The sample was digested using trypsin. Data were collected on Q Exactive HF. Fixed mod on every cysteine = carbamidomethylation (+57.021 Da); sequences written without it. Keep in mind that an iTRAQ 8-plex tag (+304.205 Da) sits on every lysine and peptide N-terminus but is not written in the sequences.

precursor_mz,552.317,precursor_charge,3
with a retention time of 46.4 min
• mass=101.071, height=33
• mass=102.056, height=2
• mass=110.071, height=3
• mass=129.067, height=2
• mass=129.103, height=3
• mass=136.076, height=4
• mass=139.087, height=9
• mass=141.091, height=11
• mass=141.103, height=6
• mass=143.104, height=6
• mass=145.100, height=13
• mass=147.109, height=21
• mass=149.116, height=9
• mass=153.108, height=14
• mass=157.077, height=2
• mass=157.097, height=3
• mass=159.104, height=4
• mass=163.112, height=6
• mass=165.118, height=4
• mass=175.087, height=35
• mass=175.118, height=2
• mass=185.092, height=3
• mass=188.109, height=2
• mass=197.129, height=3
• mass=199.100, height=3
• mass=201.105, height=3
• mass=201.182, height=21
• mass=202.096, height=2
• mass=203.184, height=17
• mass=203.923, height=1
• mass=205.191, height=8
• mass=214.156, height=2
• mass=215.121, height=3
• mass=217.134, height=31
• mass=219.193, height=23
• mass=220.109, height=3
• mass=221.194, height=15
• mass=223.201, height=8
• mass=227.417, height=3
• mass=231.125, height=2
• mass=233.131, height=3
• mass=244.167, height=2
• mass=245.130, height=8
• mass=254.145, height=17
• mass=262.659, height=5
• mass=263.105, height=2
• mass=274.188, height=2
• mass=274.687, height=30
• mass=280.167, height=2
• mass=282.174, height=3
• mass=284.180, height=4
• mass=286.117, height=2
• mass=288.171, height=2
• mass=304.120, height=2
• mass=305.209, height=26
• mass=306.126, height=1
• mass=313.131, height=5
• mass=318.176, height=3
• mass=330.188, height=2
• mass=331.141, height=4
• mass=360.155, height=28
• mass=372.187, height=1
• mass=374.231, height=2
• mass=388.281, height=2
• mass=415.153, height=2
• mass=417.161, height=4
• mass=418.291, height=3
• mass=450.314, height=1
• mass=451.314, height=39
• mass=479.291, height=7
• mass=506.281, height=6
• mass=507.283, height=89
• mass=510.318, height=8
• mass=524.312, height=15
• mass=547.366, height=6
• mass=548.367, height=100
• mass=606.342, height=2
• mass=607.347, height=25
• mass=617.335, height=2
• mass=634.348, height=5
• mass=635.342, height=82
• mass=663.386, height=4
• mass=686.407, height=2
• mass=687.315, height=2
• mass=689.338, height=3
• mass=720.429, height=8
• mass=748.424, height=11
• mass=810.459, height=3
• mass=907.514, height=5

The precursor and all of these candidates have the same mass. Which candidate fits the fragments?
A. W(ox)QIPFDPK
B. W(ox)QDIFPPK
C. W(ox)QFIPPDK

A

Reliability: 0.90
Marked peaks: 548.367 y2 | 507.283 b1 | 635.342 b2 | 451.314 y1 | 101.071 Imm-Q | 274.687 y2 2+ | 360.155 internal-PFD | 305.209 whole tag | 607.347 a2 | 748.424 b3 | 720.429 a3 | 479.291 a1 | 907.514 y5 | 663.386 y3 | 810.459 y4 | 617.335 b2-H2O